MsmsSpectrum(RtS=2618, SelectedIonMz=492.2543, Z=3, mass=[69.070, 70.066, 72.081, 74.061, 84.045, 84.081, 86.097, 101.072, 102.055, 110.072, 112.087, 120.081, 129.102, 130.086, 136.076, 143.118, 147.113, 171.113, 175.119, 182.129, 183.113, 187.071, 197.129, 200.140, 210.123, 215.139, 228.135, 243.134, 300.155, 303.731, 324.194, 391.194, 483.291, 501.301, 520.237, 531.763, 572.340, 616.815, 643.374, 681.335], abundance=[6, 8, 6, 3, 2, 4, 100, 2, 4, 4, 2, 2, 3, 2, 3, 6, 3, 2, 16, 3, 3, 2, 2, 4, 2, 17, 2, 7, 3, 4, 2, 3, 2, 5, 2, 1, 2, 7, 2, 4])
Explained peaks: 74.061 [immonium T], 84.045 [immonium E-H2O], 86.097 [immonium L/I], 102.055 [immonium E], 112.087 [immonium R-NH3], 143.118 [GI-CO internal], 171.113 [GI internal], 175.119 [y1], 187.071 [EG internal], 215.139 [a2], 243.134 [b2], 300.155 [b3], 391.194 [y3], 520.237 [y4], 531.763 [y9++], 616.815 [y11++], 681.335 [y12++]
Candidates:
#1 IEGITGIRDETDR (prob. 99%)
Elemental formula: C60H103N19O24; Calculated mass: 1473.7423 Da; Mass error: -0.9 ppm; Intensity explained: 70%; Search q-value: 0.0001; Species: Fructobacillus tropaeoli; Measured neutral mass: 1473.741 Da; Order not shown by the fragments: T5-D9, T11-D12

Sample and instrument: The specimen is from Fructobacillus tropaeoli. The sample: strain: CRL 2034; material: cell-free extract; medium: MRSf; time: 24 h growth; extract: size-exclusion chromatography selenium peak fraction, trypsin digest. Enzyme used for proteolysis: trypsin. MS instrument: Q Exactive HF | fragmentation: HCD.